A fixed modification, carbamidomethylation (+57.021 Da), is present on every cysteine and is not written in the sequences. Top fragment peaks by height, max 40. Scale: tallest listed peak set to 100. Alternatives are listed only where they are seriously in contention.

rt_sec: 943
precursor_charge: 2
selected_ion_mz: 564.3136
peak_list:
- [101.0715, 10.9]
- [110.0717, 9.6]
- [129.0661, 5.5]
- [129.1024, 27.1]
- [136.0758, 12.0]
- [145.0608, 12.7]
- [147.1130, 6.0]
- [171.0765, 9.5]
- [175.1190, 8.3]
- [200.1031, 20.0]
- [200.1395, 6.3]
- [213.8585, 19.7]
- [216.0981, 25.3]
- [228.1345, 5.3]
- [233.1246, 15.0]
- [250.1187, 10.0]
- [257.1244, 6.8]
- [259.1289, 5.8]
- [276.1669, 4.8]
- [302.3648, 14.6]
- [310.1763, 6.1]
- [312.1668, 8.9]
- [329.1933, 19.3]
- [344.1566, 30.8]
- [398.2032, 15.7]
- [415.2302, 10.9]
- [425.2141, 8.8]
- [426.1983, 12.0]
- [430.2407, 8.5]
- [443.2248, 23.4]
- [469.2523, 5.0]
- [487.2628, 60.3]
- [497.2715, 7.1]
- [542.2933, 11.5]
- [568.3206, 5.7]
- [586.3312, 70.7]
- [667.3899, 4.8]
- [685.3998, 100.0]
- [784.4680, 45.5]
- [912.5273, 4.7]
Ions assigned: y_1 (175.1190), y_3 (329.1933), y_4 (430.2407), y_5 (487.2628), y_6 (586.3312), y_7 (685.3998), y_8 (784.4680), y_9 (912.5273), b_2 (145.0608), b_3 (216.0981), b_4 (344.1566), b_5 (443.2248), b_6 (542.2933), y_3-NH3 (312.1668), y_5-H2O (469.2523), y_6-H2O (568.3206), y_7-H2O (667.3899), b_5-H2O (425.2141), b_5-NH3 (426.1983), a_5 (415.2302), int. GA (129.0661), int. AQ (200.1031), int. QV-CO (200.1395), int. QV (228.1345), int. GAQ (257.1244), imm(Q) (101.0715)
First choice: SGAQVVVGTPGR, 99%
Molecular formula: C47H82N16O16
Calculated mass: 1126.6095 Da
Error: +2.8 ppm
Protein: ATP-dependent RNA helicase DeaD (deaD, A0AAP3HFJ9)
Location: 124-135
Residues the ladder does not order: S1-G2, P10-G11

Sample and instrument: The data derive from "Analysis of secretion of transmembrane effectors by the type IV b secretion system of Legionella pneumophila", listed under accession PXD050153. The sample under study is from Legionella pneumophila. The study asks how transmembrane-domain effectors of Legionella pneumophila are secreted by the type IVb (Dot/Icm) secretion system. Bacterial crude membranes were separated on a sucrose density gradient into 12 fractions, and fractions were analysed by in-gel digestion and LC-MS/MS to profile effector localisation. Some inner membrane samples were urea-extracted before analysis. The peptides result from digestion with trypsin. How were the spectra acquired? On Q Exactive, using HCD.